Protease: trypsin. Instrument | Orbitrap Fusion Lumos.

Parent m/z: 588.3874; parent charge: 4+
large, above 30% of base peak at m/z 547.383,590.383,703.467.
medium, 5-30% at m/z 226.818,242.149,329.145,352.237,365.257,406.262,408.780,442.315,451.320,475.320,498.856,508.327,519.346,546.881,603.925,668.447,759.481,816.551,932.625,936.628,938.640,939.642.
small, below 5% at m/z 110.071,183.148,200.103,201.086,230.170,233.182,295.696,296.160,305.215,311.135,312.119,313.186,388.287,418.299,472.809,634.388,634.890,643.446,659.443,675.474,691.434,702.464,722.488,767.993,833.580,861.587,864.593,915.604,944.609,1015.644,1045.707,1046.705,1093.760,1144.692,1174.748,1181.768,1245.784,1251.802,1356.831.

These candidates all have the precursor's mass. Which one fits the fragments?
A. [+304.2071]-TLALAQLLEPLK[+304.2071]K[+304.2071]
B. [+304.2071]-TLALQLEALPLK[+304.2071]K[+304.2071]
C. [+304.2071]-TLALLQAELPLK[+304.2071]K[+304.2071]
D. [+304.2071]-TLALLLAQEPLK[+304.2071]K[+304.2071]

C = [+304.2071]-TLALLQAELPLK[+304.2071]K[+304.2071]. A count of matched b and y ions gives 12 for A, 13 for B, 17 for C and 12 for D.

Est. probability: 0.99
Assignments: 451.320 -> y1 | 442.315 -> y2^2 | 498.856 -> y3^2 | 1093.760 -> y4 | 547.383 -> y4^2 | 365.257 -> y4^3 | 603.925 -> y5^2 | 668.447 -> y6^2 | 767.993 -> y8^2 | 406.262 -> b1 | 519.346 -> b2 | 590.383 -> b3 | 703.467 -> b4 | 816.551 -> b5 | 944.609 -> b6 | 1015.644 -> b7 | 1144.692 -> b8 | 659.443 -> y6-H2O^2 | 759.481 -> y8-NH3^2 | 675.474 -> a4 | 200.103 -> QA internal | 201.086 -> AE internal | 242.149 -> LQ internal | 311.135 -> QAE-H2O internal | 313.186 -> LQA internal | 329.145 -> QAE internal | 643.446 -> PLK[+304.2071] internal | 305.215 -> cleaved tag